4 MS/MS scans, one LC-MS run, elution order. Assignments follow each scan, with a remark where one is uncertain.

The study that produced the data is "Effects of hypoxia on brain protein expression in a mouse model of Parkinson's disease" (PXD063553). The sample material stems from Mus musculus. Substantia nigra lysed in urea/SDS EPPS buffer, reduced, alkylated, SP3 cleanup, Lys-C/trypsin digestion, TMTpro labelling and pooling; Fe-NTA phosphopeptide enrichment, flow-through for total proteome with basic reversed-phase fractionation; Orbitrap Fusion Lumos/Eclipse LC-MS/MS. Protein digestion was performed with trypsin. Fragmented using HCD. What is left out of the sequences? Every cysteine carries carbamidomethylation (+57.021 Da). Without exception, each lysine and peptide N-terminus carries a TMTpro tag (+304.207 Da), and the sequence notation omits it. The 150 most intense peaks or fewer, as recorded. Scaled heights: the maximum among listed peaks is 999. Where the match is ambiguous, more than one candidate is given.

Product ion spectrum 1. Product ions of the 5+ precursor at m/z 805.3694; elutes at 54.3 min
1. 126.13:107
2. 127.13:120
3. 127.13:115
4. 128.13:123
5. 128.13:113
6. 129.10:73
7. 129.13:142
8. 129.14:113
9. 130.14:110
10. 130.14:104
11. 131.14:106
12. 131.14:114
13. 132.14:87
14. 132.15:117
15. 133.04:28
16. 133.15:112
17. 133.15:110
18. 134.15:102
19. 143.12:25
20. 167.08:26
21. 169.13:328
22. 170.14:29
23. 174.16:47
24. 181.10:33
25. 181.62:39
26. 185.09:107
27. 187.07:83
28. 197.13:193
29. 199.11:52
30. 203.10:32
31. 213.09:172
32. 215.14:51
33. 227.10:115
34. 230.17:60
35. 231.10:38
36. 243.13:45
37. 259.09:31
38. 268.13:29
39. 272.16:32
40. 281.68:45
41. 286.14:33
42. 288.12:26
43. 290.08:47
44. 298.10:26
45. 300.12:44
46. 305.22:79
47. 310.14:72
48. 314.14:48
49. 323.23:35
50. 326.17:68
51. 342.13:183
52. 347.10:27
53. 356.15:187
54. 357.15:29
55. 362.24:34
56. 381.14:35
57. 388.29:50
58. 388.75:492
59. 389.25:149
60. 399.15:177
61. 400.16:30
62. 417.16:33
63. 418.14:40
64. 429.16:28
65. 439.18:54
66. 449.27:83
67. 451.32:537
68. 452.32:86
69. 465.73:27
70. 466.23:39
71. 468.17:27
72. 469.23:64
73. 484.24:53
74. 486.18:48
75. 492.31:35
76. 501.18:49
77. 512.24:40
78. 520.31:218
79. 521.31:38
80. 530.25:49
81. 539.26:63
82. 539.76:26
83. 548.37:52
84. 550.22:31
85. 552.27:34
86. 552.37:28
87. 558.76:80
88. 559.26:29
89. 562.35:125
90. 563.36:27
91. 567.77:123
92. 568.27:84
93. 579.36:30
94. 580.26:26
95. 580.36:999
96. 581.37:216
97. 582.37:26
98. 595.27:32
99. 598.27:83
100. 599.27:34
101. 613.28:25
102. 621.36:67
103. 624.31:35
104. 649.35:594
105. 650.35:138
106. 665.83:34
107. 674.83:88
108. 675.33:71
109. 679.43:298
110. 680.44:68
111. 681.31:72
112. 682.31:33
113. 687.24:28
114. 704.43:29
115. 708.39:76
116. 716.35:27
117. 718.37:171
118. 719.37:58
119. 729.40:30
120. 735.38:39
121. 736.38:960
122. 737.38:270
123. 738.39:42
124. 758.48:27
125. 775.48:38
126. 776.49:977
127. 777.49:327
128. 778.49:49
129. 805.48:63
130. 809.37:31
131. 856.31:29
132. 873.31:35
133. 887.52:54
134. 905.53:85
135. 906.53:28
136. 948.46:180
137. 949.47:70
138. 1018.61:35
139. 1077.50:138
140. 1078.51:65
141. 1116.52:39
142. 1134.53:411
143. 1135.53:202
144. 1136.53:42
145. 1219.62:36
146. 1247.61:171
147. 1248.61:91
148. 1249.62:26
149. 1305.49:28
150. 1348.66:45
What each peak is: 126.13: reporter ion | 127.13: reporter ion | 127.13: reporter ion | 128.13: reporter ion | 128.13: reporter ion | 129.13: reporter ion | 129.14: reporter ion | 130.14: reporter ion | 130.14: reporter ion | 131.14: reporter ion | 131.14: reporter ion | 132.14: reporter ion | 132.15: reporter ion | 133.04: C(cam) immonium | 133.15: reporter ion | 133.15: reporter ion | 134.15: reporter ion | 167.08: int SP-H2O | 169.13: int PV-CO | 170.14: int PV-CO iso1 | 185.09: int SP | 187.07: int EG | 197.13: int PV | 199.11: int PE-CO | 203.10: int TT | 213.09: int PD | 215.14: int IT | 227.10: int PE | 231.10: int TE | 243.13: int EL | 259.09: int EE | 272.16: int GIT | 281.68: y2-H2O^2+ | 288.12: int SAE | 290.08: int EC | 300.12: int SPD | 305.22: cleaved tag | 314.14: int ESP | 326.17: int EPV | 342.13: int PDE | 347.10: int GEC | 356.15: int PEE | 357.15: int PEE iso1 | 362.24: b1 | 388.75: y4^2+ | 389.25: y4^2+ iso1 | 399.15: int PDEG | 400.16: int PDEG iso1 | 417.16: int TEGE | 418.14: int CEQ | 429.16: int ESPD | 449.27: b2 | 451.32: y1 | 452.32: y1 iso1 | 469.23: int PEEL | 492.31: a3 | 512.24: int PDEGI | 520.31: b3 | 521.31: b3 iso1 | 562.35: y2-H2O | 563.36: y2-H2O iso1 | 580.36: y2 | 581.37: y2 iso1 | 582.37: y2 iso2 | 598.27: int PEELE | 599.27: int PEELE iso1 | 613.28: int PDEGIT | 621.36: a4 | 649.35: b4 | 650.35: b4 iso1 | 679.43: y3 | 680.44: y3 iso1 | 708.39: a5 | 718.37: b5-H2O | 719.37: b5-H2O iso1 | 736.38: b5 | 737.38: b5 iso1 | 738.39: b5 iso2 | 758.48: y4-H2O | 776.49: y4 | 777.49: y4 iso1 | 778.49: y4 iso2 | 887.52: y5-H2O | 905.53: y5 | 906.53: y5 iso1 | 948.46: b7 | 949.47: b7 iso1 | 1018.61: y6 | 1077.50: b8 | 1078.51: b8 iso1 | 1116.52: b9-H2O | 1134.53: b9 | 1135.53: b9 iso1 | 1136.53: b9 iso2 | 1219.62: a10 | 1247.61: b10 | 1248.61: b10 iso1 | 1249.62: b10 iso2 | 1348.66: b11
Candidates, best first:
#1 GSAESPDEGITTTEGEGECEQT[Phospho]PEELEPVEK (0.75)
#2 GSAESPDEGITT[Phospho]TEGEGECEQTPEELEPVEK (0.15)
#3 GSAESPDEGITTT[Phospho]EGEGECEQTPEELEPVEK (0.10)
The site of the modification is ambiguous.
Protein match: Microtubule-associated protein 1B (Map1b, P14873)
Position in protein: 884-914

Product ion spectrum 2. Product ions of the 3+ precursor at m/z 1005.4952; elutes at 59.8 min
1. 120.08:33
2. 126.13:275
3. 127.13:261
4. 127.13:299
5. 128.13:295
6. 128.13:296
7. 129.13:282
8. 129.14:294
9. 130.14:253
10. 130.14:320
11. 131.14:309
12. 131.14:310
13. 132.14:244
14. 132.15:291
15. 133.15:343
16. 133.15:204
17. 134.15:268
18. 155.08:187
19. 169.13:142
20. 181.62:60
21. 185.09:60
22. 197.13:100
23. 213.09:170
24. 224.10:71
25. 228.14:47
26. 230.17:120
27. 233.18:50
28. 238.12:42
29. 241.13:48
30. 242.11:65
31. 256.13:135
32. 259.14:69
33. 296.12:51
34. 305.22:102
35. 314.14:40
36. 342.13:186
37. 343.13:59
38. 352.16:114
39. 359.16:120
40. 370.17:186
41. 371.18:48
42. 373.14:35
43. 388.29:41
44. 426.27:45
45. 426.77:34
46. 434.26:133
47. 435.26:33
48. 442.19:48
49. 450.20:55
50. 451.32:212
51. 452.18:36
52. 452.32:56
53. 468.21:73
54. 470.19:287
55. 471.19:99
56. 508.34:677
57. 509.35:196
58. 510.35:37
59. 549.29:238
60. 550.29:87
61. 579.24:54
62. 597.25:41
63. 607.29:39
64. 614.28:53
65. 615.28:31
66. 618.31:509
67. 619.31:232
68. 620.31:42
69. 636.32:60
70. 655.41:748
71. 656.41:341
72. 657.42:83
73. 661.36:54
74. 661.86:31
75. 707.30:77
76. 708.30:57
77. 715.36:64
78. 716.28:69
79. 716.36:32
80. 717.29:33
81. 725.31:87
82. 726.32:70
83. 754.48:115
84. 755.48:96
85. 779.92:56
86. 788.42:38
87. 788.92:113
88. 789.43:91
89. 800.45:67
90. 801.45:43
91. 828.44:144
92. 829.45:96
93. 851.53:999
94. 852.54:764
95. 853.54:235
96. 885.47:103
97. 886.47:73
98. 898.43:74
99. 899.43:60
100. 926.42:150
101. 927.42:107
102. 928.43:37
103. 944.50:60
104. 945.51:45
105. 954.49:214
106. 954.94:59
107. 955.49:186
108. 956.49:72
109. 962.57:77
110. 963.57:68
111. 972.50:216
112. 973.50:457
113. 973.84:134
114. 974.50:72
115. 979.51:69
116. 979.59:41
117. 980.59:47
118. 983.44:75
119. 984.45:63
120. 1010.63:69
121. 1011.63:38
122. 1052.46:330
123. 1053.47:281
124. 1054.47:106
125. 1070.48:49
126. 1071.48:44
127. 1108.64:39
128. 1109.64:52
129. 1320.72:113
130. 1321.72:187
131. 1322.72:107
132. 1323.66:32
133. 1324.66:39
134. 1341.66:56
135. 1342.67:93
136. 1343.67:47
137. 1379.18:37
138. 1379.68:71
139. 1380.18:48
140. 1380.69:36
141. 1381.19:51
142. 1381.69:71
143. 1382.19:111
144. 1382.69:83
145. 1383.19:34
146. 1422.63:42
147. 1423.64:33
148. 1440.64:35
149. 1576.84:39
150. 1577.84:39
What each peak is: 120.08: F immonium | 126.13: reporter ion | 127.13: reporter ion | 127.13: reporter ion | 128.13: reporter ion | 128.13: reporter ion | 129.13: reporter ion | 129.14: reporter ion | 130.14: reporter ion | 130.14: reporter ion | 131.14: reporter ion | 131.14: reporter ion | 132.14: reporter ion | 132.15: reporter ion | 133.15: reporter ion | 133.15: reporter ion | 134.15: reporter ion | 155.08: int PG | 169.13: int PV-CO | 185.09: int SP | 197.13: int PV | 213.09: int PD | 224.10: int GSP-H2O | 238.12: int PGT-H2O | 242.11: int GSP | 256.13: int PGT | 296.12: int TPD-H2O | 305.22: cleaved tag | 314.14: int TPD | 342.13: int PDE | 343.13: int PDE iso1 | 370.17: int PGSQ | 371.18: int PGSQ iso1 | 373.14: int DEQ | 426.27: y5^2+ | 426.77: y5^2+ iso1 | 434.26: b1 | 435.26: b1 iso1 | 451.32: y1 | 452.32: y1 iso1 | 468.21: int PGTPD | 470.19: int PDEQ | 471.19: int PDEQ iso1 | 508.34: y2 | 509.35: y2 iso1 | 510.35: y2 iso2 | 549.29: b2 | 550.29: b2 iso1 | 597.25: int PGTPDE | 618.31: b3-H3PO4 | 619.31: b3-H3PO4 iso1 | 620.31: b3-H3PO4 iso2 | 655.41: y3 | 656.41: y3 iso1 | 657.42: y3 iso2 | 715.36: b4-H3PO4 | 716.28: b3 | 716.36: b4-H3PO4 iso1 | 717.29: b3 iso1 | 754.48: y4 | 755.48: y4 iso1 | 788.42: y12^2+ | 828.44: b5-H3PO4 | 829.45: b5-H3PO4 iso1 | 851.53: y5 | 852.54: y5 iso1 | 853.54: y5 iso2 | 885.47: b6-H3PO4 | 886.47: b6-H3PO4 iso1 | 898.43: a5 | 899.43: a5 iso1 | 926.42: b5 | 927.42: b5 iso1 | 928.43: b5 iso2 | 962.57: y6-NH3 | 963.57: y6-NH3 iso1 | 972.50: b7-H3PO4 | 979.59: y6 | 980.59: y6 iso1 | 983.44: b6 | 984.45: b6 iso1 | 1052.46: b7-H2O | 1053.47: b7-H2O iso1 | 1054.47: b7-H2O iso2 | 1070.48: b7 | 1071.48: b7 iso1 | 1108.64: y7 | 1109.64: y7 iso1 | 1320.72: y9 | 1341.66: b11-H3PO4
Candidates, best first:
#1 EDS[Phospho]PLGSPGSQPGTPDEQPVFGK (0.99)
Calculated monoisotopic mass: 3013.4567 Da
Precursor mass error: +2.3 ppm
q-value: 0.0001
Protein match: Ermin (Ermn, Q5EBJ4)
Position in protein: 221-243
Residues whose order the peaks leave open: P4-L5, P8-Q11, P12-T14, P15-D16

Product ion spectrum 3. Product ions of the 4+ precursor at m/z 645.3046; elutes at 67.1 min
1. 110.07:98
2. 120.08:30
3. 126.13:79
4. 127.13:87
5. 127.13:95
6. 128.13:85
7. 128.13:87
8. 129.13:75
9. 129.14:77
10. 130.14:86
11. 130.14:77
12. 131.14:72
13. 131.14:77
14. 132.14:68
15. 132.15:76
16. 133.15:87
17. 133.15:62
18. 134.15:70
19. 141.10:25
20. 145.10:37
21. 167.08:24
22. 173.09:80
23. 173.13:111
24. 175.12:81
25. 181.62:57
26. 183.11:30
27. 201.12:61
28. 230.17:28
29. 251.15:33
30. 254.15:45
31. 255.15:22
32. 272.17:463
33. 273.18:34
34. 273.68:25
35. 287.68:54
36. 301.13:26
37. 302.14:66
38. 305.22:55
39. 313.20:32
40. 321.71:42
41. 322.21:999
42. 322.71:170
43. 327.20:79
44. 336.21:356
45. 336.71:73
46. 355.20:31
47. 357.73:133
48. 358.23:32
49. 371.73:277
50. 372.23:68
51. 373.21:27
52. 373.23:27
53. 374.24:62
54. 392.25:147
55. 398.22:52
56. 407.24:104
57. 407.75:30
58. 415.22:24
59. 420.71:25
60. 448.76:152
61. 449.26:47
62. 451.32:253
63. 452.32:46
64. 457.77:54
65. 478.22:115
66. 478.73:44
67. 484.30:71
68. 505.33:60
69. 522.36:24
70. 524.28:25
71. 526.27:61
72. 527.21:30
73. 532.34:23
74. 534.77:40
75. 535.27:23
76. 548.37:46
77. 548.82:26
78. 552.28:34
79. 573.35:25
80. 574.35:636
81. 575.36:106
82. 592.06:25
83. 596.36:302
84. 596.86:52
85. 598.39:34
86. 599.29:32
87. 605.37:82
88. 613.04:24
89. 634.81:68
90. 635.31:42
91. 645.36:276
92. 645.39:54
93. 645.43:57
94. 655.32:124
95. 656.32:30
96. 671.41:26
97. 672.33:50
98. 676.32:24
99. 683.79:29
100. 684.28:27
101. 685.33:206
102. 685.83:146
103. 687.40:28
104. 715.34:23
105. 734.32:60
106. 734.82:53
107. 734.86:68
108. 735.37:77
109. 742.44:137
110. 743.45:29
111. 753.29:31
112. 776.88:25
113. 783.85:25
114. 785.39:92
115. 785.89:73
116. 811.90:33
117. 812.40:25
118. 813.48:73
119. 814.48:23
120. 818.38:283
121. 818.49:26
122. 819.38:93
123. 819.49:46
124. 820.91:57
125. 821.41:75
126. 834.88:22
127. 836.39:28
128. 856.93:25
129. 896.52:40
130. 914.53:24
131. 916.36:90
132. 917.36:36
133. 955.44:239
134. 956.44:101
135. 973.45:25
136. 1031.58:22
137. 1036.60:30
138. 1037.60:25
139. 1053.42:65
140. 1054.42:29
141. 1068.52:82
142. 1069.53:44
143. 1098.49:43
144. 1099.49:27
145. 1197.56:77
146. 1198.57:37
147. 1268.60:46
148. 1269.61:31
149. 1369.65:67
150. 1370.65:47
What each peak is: 110.07: H immonium | 126.13: reporter ion | 127.13: reporter ion | 127.13: reporter ion | 128.13: reporter ion | 128.13: reporter ion | 129.13: reporter ion | 129.14: reporter ion | 130.14: reporter ion | 130.14: reporter ion | 131.14: reporter ion | 131.14: reporter ion | 132.14: reporter ion | 132.15: reporter ion | 133.15: reporter ion | 133.15: reporter ion | 134.15: reporter ion | 145.10: int AT-CO | 173.09: int AT | 173.13: int TV-CO | 175.12: y1 | 183.11: int TV-H2O | 201.12: int TV | 251.15: int LH | 255.15: y2-NH3 | 272.17: y2 | 273.18: y2 iso1 | 301.13: int HY | 302.14: int TAE | 305.22: cleaved tag | 373.21: int ATVT | 392.25: b1 | 398.22: y4-H3PO4 | 415.22: int TAEL | 478.22: y8-H3PO4^2+ | 478.73: y8-H3PO4^2+ iso1 | 505.33: b2 | 526.27: y5-H3PO4 | 527.21: y8^2+ | 534.77: y9-H3PO4^2+ | 535.27: y9-H3PO4^2+ iso1 | 574.35: b3-H3PO4 | 575.36: b3-H3PO4 iso1 | 599.29: y10-H3PO4^2+ | 634.81: y11-H3PO4^2+ | 635.31: y11-H3PO4^2+ iso1 | 655.32: y6-H3PO4 | 656.32: y6-H3PO4 iso1 | 671.41: b4-H3PO4 | 672.33: b3 | 683.79: y11^2+ | 685.33: y12-H3PO4^2+ | 685.83: y12-H3PO4^2+ iso1 | 734.32: y12^2+ | 734.82: y12^2+ iso1 | 734.86: y13-H3PO4^2+ | 735.37: y13-H3PO4^2+ iso1 | 742.44: b5-H3PO4 | 743.45: b5-H3PO4 iso1 | 753.29: y6 | 783.85: y13^2+ | 785.39: y14-H3PO4^2+ | 785.89: y14-H3PO4^2+ iso1 | 813.48: b6-H3PO4 | 814.48: b6-H3PO4 iso1 | 818.38: y7-H3PO4 | 819.38: y7-H3PO4 iso1 | 820.91: y15-H3PO4^2+ | 821.41: y15-H3PO4^2+ iso1 | 914.53: b7-H3PO4 | 916.36: y7 | 917.36: y7 iso1 | 955.44: y8-H3PO4 | 956.44: y8-H3PO4 iso1 | 1053.42: y8 | 1054.42: y8 iso1 | 1068.52: y9-H3PO4 | 1069.53: y9-H3PO4 iso1 | 1197.56: y10-H3PO4 | 1198.57: y10-H3PO4 iso1 | 1268.60: y11-H3PO4 | 1269.61: y11-H3PO4 iso1 | 1369.65: y12-H3PO4 | 1370.65: y12-H3PO4 iso1
Candidates, best first:
#1 SLS[Phospho]PAATVTAELHYEQGS[Phospho]PR (0.99)
Calculated monoisotopic mass: 2577.1838 Da
Precursor mass error: +2.1 ppm
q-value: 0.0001
Protein match: Phospholipid transfer protein C2CD2L (C2cd2l, Q80X80)
Position in protein: 394-413
Residues whose order the peaks leave open: P4-T7, A10-L12, E15-S18

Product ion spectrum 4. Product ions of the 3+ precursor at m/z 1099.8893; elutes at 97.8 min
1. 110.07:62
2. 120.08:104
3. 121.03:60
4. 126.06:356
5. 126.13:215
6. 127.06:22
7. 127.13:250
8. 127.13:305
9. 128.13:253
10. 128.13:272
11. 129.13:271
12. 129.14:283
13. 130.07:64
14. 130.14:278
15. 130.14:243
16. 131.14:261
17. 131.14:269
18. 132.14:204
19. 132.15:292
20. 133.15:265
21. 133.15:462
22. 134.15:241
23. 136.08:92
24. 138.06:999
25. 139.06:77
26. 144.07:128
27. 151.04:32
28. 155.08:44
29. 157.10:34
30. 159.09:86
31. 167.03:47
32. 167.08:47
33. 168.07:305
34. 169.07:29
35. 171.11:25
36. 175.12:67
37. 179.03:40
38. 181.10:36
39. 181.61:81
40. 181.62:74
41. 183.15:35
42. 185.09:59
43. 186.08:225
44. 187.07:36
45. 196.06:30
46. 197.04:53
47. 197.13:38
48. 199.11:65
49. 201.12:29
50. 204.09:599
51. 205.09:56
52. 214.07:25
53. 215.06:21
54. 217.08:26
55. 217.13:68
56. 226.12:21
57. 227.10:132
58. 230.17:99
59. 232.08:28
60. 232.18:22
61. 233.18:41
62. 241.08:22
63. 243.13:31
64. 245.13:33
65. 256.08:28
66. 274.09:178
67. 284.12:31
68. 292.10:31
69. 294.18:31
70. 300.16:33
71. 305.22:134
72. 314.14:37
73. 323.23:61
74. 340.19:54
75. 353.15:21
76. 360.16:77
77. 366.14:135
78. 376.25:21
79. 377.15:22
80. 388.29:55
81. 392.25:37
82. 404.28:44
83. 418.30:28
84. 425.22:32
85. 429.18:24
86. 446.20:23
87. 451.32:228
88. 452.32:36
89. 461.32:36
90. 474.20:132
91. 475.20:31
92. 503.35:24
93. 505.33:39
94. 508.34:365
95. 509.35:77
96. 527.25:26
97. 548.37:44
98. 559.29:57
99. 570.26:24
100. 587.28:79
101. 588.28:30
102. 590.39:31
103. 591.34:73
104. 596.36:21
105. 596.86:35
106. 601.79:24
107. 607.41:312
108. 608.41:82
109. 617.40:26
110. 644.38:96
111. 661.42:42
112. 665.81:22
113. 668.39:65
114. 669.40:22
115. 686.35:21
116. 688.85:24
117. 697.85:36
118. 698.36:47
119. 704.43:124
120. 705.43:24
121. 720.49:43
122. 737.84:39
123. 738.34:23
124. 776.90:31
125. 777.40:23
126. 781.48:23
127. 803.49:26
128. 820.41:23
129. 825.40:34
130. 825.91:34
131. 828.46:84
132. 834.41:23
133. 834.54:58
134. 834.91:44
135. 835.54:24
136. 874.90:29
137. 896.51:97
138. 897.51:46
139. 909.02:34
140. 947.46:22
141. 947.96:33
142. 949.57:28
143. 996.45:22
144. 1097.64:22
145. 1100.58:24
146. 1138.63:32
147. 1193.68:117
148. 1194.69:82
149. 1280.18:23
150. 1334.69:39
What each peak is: 120.08: F immonium | 126.13: reporter ion | 127.13: reporter ion | 127.13: reporter ion | 128.13: reporter ion | 128.13: reporter ion | 129.13: reporter ion | 129.14: reporter ion | 130.14: reporter ion | 130.14: reporter ion | 131.14: reporter ion | 131.14: reporter ion | 132.14: reporter ion | 132.15: reporter ion | 133.15: reporter ion | 133.15: reporter ion | 134.15: reporter ion | 159.09: W immonium | 305.22: cleaved tag | 314.14: int SPE | 340.19: int PEL | 360.16: int PFD | 377.15: int FDN | 451.32: y1 | 452.32: y1 iso1 | 461.32: b1 | 474.20: int PFDN | 475.20: int PFDN iso1 | 508.34: y2 | 509.35: y2 iso1 | 587.28: int PFDNI | 588.28: int PFDNI iso1 | 590.39: y3-NH3 | 607.41: y3 | 608.41: y3 iso1 | 644.38: b3-H2O | 686.35: int PFDNIV | 697.85: b11-H3PO4^2+ | 698.36: b11-H3PO4^2+ iso1 | 720.49: y4 | 737.84: b11-H2O^2+ | 738.34: b11-H2O^2+ iso1 | 834.41: b13-H3PO4^2+ | 834.54: y5 | 834.91: b13-H3PO4^2+ iso1 | 835.54: y5 iso1 | 947.46: b15-H3PO4^2+ | 947.96: b15-H3PO4^2+ iso1 | 949.57: y6 | 996.45: b15^2+ | 1193.68: y8 | 1194.69: y8 iso1
Candidates, best first:
#1 RNSGATFTEGS[Phospho]WSPELPFDNIVGK (0.45)
#2 RNSGATFTEGSWS[Phospho]PELPFDNIVGK (0.25)
#3 RNSGATFT[Phospho]EGSWSPELPFDNIVGK (0.05)
The site of the modification is ambiguous.